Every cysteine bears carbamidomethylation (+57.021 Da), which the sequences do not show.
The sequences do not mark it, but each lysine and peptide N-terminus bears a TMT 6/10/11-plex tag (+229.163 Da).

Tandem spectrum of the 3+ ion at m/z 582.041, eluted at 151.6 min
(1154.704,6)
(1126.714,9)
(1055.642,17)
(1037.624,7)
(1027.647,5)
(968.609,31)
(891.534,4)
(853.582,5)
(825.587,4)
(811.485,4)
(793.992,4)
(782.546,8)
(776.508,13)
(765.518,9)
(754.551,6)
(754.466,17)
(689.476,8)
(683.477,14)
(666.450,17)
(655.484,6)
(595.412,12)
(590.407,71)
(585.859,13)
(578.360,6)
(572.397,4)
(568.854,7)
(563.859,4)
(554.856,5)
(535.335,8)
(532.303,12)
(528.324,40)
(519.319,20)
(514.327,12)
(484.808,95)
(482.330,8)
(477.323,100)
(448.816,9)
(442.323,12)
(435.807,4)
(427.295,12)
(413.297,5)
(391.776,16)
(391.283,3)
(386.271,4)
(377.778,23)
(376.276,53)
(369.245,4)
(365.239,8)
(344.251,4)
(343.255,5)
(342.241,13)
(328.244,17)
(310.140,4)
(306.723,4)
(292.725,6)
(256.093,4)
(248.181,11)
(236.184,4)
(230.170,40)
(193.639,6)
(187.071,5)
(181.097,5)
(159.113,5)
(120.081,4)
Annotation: 187.071: int. AD; 193.639: b1++; 230.170: intact tag; 306.723: b3++; 342.241: b4++; 376.276: y1; 386.271: b1; 391.776: b5++; 427.295: b6++; 477.323: y2; 482.330: b2-NH3; 484.808: b7++; 519.319: b8-H2O++; 528.324: b8++; 568.854: b9-H2O++; 572.397: y3-H2O; 590.407: y3; 595.412: b3-NH3; 655.484: a4; 666.450: b4-NH3; 683.477: b4; 689.476: y4; 754.551: a5; 765.518: b5-NH3; 776.508: y5; 782.546: b5; 825.587: a6; 853.582: b6; 891.534: y6; 968.609: b7; 1027.647: a8; 1037.624: b8-H2O; 1055.642: b8; 1126.714: a9; 1154.704: b9
Proposed peptides:
1. RLIAVADSVLTK - 99%
Modifications: only the fixed ones; Share of listed intensity explained: 75%; Precursor neutral mass: 1743.101 Da

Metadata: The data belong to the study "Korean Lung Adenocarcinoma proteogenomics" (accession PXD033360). Organism of origin: Homo sapiens. Conditions of this sample: material: lung tissue; clinical group: never-smoker lung adenocarcinoma without EGFR or ALK alteration; extract: tryptic peptides, high-pH reversed-phase fraction, global proteome; fraction: 23. Enzymatic digestion was performed using trypsin. Acquisition details: instrument Q Exactive, fragmentation HCD.